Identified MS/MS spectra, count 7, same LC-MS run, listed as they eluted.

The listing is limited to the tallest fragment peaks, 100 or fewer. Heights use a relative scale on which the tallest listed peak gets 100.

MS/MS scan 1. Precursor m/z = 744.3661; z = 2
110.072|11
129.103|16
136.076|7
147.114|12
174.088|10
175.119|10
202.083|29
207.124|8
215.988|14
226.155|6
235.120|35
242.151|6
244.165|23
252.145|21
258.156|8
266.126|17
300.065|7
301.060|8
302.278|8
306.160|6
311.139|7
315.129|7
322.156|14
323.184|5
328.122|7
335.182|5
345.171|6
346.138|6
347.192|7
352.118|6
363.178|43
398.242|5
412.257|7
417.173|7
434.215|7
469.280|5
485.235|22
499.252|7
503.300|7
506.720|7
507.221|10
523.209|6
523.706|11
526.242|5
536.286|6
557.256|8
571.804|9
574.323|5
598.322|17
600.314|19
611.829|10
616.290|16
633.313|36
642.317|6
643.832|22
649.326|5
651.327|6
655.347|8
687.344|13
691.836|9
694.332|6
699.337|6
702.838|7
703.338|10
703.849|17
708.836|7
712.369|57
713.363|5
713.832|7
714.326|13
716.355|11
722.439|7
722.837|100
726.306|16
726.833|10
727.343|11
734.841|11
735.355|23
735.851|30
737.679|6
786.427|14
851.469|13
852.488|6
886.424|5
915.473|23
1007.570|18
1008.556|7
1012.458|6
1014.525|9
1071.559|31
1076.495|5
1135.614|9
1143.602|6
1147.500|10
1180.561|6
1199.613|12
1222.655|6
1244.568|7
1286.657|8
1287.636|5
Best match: NSSGAGVEAM(+15.99)RPAPK (high)
Peaks accounted for: 129.103: y1-H2O+ | 147.114: y1+ | 174.088: a2+ | 202.083: b2+ | 226.155: y2-H2O+ | 244.165: y2+ | 328.122: b4-H2O+ | 346.138: b4+ | 412.257: y4+ | 417.173: b5+ | 499.252: y9-NH3++ | 536.286: y10++ | 571.804: y11++ | 600.314: y12++ | 611.829: y13-CH4SO++ | 643.832: y13++ | 655.347: y14-CH4SO++ | 687.344: y14++ | 712.369: precursor-CH4SO++ | 735.355: precursor-H2O++ | 735.851: precursor-NH3++ | 786.427: y7+ | 851.469: y8-CH4SO+ | 915.473: y8+ | 1007.570: y10-CH4SO+ | 1014.525: y9+ | 1071.559: y10+ | 1076.495: b11+ | 1199.613: y12+ | 1222.655: y13-CH4SO+ | 1244.568: b13+ | 1286.657: y13+

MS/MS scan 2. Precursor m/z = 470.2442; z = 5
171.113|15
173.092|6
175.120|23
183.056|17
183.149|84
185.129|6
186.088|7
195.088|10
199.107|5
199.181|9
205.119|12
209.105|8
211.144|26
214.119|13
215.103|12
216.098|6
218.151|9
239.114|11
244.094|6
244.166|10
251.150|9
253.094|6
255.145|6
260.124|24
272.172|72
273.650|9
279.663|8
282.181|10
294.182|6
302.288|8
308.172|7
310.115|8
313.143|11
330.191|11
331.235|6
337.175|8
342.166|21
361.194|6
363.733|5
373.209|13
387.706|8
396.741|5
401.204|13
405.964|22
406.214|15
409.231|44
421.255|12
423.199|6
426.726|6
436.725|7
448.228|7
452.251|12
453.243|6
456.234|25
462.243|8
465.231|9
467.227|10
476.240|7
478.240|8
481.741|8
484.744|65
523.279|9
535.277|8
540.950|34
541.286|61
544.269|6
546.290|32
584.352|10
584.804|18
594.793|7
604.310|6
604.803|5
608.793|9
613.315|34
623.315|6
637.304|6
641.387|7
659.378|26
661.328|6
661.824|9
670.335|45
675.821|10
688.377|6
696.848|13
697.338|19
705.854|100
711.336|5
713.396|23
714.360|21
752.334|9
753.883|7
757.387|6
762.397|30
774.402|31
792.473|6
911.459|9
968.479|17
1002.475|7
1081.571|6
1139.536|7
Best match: HAVLHDQATNETHTPLNHLAK (fairly high)
Peaks accounted for: 209.105: b2+ | 218.151: y2+ | 279.663: b5++ | 308.172: b3+ | 331.235: y3+ | 337.175: b6++ | 396.741: y7++ | 401.204: b7++ | 421.255: b4+ | 436.725: b8++ | 478.240: b9-H2O++ | 544.269: b10++ | 608.793: b11++ | 792.473: y7+

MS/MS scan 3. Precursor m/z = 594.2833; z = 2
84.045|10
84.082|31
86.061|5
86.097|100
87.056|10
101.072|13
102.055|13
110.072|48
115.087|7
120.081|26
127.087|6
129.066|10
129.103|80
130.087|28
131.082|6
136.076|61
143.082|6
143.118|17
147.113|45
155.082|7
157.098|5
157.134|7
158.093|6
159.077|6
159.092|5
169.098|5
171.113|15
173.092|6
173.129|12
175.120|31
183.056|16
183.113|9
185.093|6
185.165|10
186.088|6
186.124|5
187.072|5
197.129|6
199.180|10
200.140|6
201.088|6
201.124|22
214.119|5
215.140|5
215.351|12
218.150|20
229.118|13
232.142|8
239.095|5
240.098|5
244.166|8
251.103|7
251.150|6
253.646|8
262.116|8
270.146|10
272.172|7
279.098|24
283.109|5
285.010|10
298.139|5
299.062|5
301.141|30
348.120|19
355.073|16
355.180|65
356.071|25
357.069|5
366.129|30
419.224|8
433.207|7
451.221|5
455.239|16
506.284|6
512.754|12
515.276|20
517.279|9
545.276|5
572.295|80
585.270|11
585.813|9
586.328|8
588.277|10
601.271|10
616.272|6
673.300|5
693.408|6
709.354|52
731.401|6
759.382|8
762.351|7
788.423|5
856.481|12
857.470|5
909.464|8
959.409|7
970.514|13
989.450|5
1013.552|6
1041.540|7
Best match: YDSIHGPWGR (high)
Peaks accounted for: 86.097: imm L/I | 110.072: imm H | 127.087: int(GP-CO) | 136.076: imm Y | 155.082: int(GP) | 158.093: y1-NH3+ | 159.092: imm W | 173.129: int(SI-CO) | 175.120: y1+ | 183.113: int(SI-H2O) | 201.124: int(SI) | 232.142: y2+ | 251.103: a2+ | 251.150: int(IH) | 279.098: b2+ | 348.120: b3-H2O+ | 355.180: y6++ | 366.129: b3+ | 455.239: y8++ | 512.754: y9++ | 515.276: y4+ | 572.295: y5+ | 585.270: precursor-H2O++ | 588.277: a5+ | 616.272: b5+ | 673.300: b6+ | 709.354: y6+ | 909.464: y8+

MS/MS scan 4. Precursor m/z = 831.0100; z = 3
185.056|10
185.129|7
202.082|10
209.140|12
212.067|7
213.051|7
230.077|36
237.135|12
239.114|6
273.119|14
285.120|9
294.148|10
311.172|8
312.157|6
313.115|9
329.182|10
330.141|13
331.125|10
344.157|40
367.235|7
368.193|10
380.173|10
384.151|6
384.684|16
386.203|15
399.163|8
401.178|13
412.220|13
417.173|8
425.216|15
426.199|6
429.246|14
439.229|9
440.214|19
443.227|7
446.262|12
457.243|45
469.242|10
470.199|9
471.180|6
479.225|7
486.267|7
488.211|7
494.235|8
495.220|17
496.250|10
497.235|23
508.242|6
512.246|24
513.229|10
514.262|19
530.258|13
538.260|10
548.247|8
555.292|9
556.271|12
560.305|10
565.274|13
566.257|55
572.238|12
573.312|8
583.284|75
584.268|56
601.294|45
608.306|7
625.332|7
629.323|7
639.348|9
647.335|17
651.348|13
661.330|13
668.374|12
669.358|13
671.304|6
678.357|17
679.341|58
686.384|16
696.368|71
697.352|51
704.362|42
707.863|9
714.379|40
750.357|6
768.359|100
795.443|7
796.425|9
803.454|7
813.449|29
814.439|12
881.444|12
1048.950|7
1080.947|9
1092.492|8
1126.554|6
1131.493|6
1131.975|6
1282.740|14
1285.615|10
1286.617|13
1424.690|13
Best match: DNTGDEEDNKDETM(+15.99)IPVDYM(+15.99)K (fairly high)
Peaks accounted for: 202.082: a2+ | 212.067: b2-H2O+ | 213.051: b2-NH3+ | 230.077: b2+ | 294.148: y2+ | 313.115: b3-H2O+ | 331.125: b3+ | 384.684: y6++ | 508.242: y4-CH4SO+ | 572.238: y4+ | 671.304: y5+ | 704.362: y6-CH4SO+ | 750.357: y6-H2O+ | 768.359: y6+ | 881.444: y7+ | 1048.950: y18-CH4SO++ | 1080.947: y18++

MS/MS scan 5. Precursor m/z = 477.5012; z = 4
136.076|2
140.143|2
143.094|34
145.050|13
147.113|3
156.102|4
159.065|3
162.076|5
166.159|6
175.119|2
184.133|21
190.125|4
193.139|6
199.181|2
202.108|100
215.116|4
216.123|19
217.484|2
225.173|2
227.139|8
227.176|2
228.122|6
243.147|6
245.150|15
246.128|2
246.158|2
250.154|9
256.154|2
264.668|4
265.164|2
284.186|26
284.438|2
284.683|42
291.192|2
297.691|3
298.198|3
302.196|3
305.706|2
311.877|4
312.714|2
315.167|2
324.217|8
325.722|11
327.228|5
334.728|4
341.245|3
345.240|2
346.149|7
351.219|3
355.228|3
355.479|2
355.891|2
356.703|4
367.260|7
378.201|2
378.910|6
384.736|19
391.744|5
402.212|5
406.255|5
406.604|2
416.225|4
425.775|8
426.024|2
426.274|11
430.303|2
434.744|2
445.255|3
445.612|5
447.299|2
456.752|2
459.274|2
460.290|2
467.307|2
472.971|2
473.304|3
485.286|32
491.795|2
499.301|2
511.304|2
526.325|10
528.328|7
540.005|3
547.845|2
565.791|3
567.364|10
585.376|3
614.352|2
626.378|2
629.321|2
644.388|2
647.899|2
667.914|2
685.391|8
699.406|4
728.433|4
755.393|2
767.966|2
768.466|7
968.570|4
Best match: GGPHVHAVIFDM(+15.99)AEGLIK (fairly high)
Peaks accounted for: 147.113: y1+ | 378.201: b8++ | 430.303: y4+ | 434.744: b9++ | 565.791: b11++ | 755.393: b8+

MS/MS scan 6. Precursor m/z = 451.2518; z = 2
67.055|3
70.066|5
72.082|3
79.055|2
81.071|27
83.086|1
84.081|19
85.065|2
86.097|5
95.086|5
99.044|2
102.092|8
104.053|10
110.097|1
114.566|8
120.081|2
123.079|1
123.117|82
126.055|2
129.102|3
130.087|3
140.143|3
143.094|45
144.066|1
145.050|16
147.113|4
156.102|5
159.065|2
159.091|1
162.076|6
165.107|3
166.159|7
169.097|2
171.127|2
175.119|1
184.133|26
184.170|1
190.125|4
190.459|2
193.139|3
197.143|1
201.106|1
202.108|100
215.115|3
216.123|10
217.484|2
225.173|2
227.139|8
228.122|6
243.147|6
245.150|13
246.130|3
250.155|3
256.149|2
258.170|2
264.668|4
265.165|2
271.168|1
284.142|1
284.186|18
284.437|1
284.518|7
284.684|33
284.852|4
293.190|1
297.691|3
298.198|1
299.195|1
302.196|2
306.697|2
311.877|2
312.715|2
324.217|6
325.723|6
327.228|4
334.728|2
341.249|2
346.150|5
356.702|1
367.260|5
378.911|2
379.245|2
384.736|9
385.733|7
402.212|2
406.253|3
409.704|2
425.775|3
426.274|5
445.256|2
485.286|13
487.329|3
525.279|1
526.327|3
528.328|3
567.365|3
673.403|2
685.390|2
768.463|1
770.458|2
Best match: MPWAGLVK (fairly high)
Peaks accounted for: 70.066: imm P | 72.082: imm V | 84.081: imm K-NH3 | 86.097: imm L/I | 104.053: imm M | 129.102: y1-H2O+ | 130.087: y1-NH3+ | 147.113: y1+ | 159.091: imm W | 201.106: a2+ | 385.733: y7++ | 487.329: y5+ | 673.403: y6+ | 770.458: y7+

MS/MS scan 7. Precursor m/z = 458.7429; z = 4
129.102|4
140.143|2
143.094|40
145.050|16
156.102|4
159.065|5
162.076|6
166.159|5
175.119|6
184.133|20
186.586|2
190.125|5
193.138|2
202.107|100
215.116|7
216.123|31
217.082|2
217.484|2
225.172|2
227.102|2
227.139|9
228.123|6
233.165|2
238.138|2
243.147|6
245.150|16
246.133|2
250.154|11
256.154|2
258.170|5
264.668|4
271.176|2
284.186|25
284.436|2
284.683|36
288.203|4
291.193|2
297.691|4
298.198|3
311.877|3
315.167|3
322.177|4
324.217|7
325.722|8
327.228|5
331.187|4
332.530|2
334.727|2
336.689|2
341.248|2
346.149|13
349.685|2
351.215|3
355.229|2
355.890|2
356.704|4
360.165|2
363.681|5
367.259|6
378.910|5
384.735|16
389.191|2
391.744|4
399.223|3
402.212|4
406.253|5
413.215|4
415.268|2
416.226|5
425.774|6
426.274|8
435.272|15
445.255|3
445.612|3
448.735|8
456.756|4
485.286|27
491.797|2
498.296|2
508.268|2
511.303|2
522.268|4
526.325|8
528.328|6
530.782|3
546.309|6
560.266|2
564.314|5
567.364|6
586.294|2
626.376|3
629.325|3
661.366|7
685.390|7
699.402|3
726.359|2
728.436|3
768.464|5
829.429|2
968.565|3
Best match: TDKPFHVAFQPEFLR (fairly high)
Peaks accounted for: 175.119: y1+ | 217.082: b2+ | 271.176: y2-NH3+ | 288.203: y2+ | 331.187: y5++ | 363.681: b6++ | 413.215: b7++ | 435.272: y3+ | 448.735: b8++ | 522.268: b9++ | 546.309: y4-H2O+ | 564.314: y4+ | 586.294: b10++ | 661.366: y5+ | 726.359: b6+ | 829.429: b14++

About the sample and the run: The sample under study is from Ectocarpus siliculosus. The sample: strain: Ec32; material: histones from isolated nuclei; extract: acid-extracted histones, SDS-PAGE gel band, protease digest. Enzymatic digestion was performed using trypsin. Acquired on Q Exactive HF-X with HCD.